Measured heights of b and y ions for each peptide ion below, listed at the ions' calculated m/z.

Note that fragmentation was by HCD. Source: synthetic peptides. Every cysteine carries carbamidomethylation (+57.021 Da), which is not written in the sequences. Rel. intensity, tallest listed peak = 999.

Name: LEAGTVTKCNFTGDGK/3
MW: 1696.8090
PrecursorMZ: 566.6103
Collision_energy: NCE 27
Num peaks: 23
147.113 7 y1
204.134 70 y2
243.134 251 b2
314.171 27 b3
319.161 9 y3
371.193 3 b4
376.183 22 y4
449.690 2 y8^2
477.230 37 y5
513.737 13 y9^2
564.261 58 y10^2
611.300 3 b11^2
613.795 64 y11^2
624.299 12 y6
664.319 62 y12^2
692.830 214 y13^2
728.348 999 y14^2
738.342 17 y7
792.870 228 y15^2
898.372 50 y8
1026.467 26 y9
1127.515 44 y10
1226.583 7 y11

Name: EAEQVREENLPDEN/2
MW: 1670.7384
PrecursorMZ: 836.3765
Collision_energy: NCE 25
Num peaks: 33
133.061 22 y1
201.087 10 b2
262.103 48 y2
330.130 11 b3
377.130 17 y3
458.188 14 b4
474.183 999 y4
486.225 3 b8^2
543.247 29 b9^2
557.257 17 b5
558.252 2 y9^2
587.267 73 y5
599.789 35 b10^2
648.315 14 b11^2
671.815 2 y11^2
701.310 12 y6
705.828 11 b12^2
713.358 19 b6
736.337 4 y12^2
770.350 34 b13^2
830.353 3 y7
842.400 12 b7
959.395 4 y8
971.443 33 b8
1085.486 62 b9
1115.496 33 y9
1198.570 546 b10
1214.565 14 y10
1295.623 1 b11
1342.623 6 y11
1410.650 22 b12
1471.666 2 y12
1539.692 8 b13

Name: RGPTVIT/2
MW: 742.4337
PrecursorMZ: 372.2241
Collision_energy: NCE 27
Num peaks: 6
120.066 324 y1
214.130 5 b2
233.150 79 y2
412.230 155 b4
511.299 999 b5
624.383 289 b6

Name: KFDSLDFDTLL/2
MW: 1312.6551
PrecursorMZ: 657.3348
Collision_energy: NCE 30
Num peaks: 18
132.102 407 y1
245.186 462 y2
276.171 30 b2
346.234 26 y3
353.674 10 b6^2
391.198 95 b3
427.208 19 b7^2
478.230 33 b4
484.722 61 b8^2
535.245 359 b9^2
591.314 153 b5
591.787 14 b10^2
608.329 8 y5
706.341 407 b6
853.409 212 b7
968.436 453 b8
1069.484 999 b9
1182.568 235 b10

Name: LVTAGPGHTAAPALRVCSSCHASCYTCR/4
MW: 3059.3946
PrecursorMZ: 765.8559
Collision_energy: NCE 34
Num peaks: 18
175.119 553 y1
213.160 700 b2
314.207 349 b3
436.197 83 y3
527.713 156 y8^2
599.261 127 y4
695.634 114 y17^3
742.992 146 y19^3
759.291 297 y5
846.323 999 y6
873.719 238 y23^3
892.726 161 y24^3
917.360 617 y7
950.088 323 y26^3
1042.948 490 y17^2
1078.466 257 y18^2
1113.985 528 y19^2
1164.509 418 y20^2

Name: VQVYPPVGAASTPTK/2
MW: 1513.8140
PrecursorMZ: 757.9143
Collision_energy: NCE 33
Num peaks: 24
147.113 47 y1
228.134 999 b2
248.160 13 y2
327.203 622 b3
345.213 110 y3
446.261 27 y4
464.759 37 y10^2
490.266 41 b4
513.285 361 y11^2
533.293 32 y5
587.319 9 b5
594.817 12 y12^2
604.330 41 y6
675.367 19 y7
684.372 3 b6
732.389 78 y8
831.457 17 y9
911.499 4 b9
928.510 131 y10
982.536 6 b10
1025.563 895 y11
1170.615 16 b12
1188.626 154 y12
1287.694 112 y13

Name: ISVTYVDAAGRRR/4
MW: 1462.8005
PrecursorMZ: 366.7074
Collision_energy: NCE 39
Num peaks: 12
175.119 999 y1
201.123 160 b2
229.477 18 y6^3
244.164 10 y3^2
272.675 10 y4^2
308.194 32 y5^2
331.220 24 y2
343.712 274 y6^2
401.226 149 y7^2
450.760 80 y8^2
532.291 62 y9^2
582.815 59 y10^2

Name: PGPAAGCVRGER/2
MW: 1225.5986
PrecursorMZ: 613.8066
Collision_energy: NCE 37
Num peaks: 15
155.081 444 b2
175.119 874 y1
252.134 253 b3
323.171 281 b4
361.183 224 y3
394.208 198 b5
452.725 147 y8^2
536.769 999 y10^2
565.280 954 y11^2
833.405 143 y7
866.430 106 b9
904.442 165 y8
975.479 129 y9
1052.494 251 b11
1129.553 107 y11